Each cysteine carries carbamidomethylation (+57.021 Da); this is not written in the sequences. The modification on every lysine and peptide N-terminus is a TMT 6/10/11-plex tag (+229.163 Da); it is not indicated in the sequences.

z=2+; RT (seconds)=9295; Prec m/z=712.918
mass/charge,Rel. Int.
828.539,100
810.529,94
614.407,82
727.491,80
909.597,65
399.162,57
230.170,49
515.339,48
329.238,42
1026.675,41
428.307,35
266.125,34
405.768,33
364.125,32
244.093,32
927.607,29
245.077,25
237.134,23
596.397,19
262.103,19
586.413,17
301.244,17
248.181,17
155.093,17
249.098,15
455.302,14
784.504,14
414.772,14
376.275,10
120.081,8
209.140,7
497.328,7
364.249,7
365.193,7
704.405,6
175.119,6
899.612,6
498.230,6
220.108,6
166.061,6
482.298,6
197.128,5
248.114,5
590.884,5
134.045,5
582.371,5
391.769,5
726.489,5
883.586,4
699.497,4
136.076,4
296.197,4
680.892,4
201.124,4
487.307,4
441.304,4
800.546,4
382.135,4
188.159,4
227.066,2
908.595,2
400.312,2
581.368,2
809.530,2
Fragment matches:
* 134.045 = y1 +D
* 262.103 = y2 +Q
* 399.162 = y3 +H
* 498.230 = y4 +V
* 329.238 = b1 +V
* 428.307 = b2 +V
* 515.339 = b3 +S
* 614.407 = b4 +V
* 727.491 = b5 +L
* 828.539 = b6 +T
* 927.607 = b7 +V
* 1026.675 = b8 +V
* 582.371 = b9^2 +H
* 244.093 = y2-H2O
* 245.077 = y2-NH3
* 382.135 = y3-NH3
* 497.328 = b3-H2O
* 596.397 = b4-H2O
* 810.529 = b6-H2O
* 909.597 = b7-H2O
* 301.244 = a1
* 400.312 = a2
* 586.413 = a4
* 699.497 = a5
* 800.546 = a6
* 899.612 = a7
* 704.405 = precursor-NH3^2
* 201.124 = int(TV)
* 209.140 = int(VH-CO)
* 237.134 = int(VH)
* 266.125 = int(HQ)
* 365.193 = int(VHQ)
* 230.170 = cleaved tag
Peptide: VVSVLTVVHQD
Confidence: very high
Modified residues: only the fixed ones; Intensity explained: 78%; Cleavages seen: 10 of 10

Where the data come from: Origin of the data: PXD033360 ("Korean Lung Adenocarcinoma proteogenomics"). The sample analysed here came from Homo sapiens. Recorded for this sample: material: lung tissue; clinical group: never-smoker lung adenocarcinoma without EGFR or ALK alteration; extract: tryptic peptides, high-pH reversed-phase fraction, global proteome; fraction: 13. The digestion used trypsin. Run on Q Exactive, fragmented with HCD.